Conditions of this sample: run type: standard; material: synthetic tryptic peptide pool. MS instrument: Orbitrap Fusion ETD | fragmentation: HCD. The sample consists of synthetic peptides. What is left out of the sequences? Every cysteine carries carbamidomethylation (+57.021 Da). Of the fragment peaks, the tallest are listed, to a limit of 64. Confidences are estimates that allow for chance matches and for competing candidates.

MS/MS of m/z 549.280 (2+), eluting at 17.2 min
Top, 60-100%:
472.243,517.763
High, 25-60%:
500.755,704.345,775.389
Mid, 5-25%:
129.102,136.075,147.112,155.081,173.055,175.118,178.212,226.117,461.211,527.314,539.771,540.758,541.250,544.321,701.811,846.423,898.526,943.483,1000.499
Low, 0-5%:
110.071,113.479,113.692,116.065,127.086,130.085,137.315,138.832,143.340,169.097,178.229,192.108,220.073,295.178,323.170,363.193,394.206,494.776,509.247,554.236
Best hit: PGPAACAQVAR
Confidence: very strong, 99%
Modified residues: only the fixed ones
Chemical formula: C45H76N16O14S
Bond coverage: 7 of 10
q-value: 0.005
Residues whose order the peaks leave open: A7-A10
Fragment assignments:
y9++ 472.243
y7+ 775.389
y6+ 704.345
y10++ 500.755
y8+ 846.423
y10+ 1000.499
b2+ 155.081
y9+ 943.483
y1+ 175.118
precursor-NH3++ 540.758
y5+ 544.321
internal GPA 226.117
b6+ 554.236
a4+ 295.178
a2+ 127.086
b5+ 394.206
b4+ 323.170
internal PA 169.097